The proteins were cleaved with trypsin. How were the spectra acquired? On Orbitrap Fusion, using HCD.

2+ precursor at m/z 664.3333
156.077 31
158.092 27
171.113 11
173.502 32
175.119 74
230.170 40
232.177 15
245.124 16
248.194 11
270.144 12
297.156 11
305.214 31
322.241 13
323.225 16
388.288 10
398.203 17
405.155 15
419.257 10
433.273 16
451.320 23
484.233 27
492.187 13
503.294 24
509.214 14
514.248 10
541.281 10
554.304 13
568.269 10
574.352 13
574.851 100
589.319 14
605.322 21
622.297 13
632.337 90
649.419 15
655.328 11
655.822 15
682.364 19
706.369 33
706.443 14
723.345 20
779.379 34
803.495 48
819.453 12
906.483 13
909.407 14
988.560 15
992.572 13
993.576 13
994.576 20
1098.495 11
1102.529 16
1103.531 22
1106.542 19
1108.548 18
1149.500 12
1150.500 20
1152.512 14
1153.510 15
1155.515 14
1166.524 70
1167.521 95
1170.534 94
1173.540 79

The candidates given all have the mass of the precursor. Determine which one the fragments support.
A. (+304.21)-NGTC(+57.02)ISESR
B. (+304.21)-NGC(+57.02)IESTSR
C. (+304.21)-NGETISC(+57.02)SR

C
b and y ions matched in the spectrum: 3 for A, 3 for B and 10 for C.

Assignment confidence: high
Fragment assignments:
y1: 175.119
b4: 706.369
tag ion: 305.214
y1-NH3: 158.092
b3: 605.322
y6: 723.345
y2-NH3: 245.124
precursor-NH3++: 655.822
y3-NH3: 405.155
y8: 909.407
y4: 509.214
y4-NH3: 492.187
y5: 622.297
b6: 906.483
b5: 819.453
precursor-H2O++: 655.328
b1: 419.257